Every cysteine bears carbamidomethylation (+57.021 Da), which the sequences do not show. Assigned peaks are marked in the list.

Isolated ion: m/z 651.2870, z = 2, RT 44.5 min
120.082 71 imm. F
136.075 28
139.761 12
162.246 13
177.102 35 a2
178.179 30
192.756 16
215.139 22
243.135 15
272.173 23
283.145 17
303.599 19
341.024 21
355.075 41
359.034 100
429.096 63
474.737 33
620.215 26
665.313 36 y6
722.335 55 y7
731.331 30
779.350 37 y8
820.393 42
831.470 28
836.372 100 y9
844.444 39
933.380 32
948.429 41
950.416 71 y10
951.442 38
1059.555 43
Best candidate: GFFNGGGGGFNDR
How sure: strong
Monoisotopic mass: 1300.5585 Da; Mass error: +0.7 ppm; Intensity explained: 34%; Bonds covered: 5 of 12; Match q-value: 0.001; Residues whose order the peaks leave open: G1-F3, G8-R13

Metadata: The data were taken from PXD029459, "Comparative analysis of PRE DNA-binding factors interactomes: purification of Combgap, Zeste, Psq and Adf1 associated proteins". This sample is of Drosophila melanogaster origin. Experimental condition: strain: S2 cells; material: nuclear extract; extract: immunoprecipitation eluate. The protein sample was treated with trypsin for digestion. Instrument of acquisition: Orbitrap Fusion Lumos.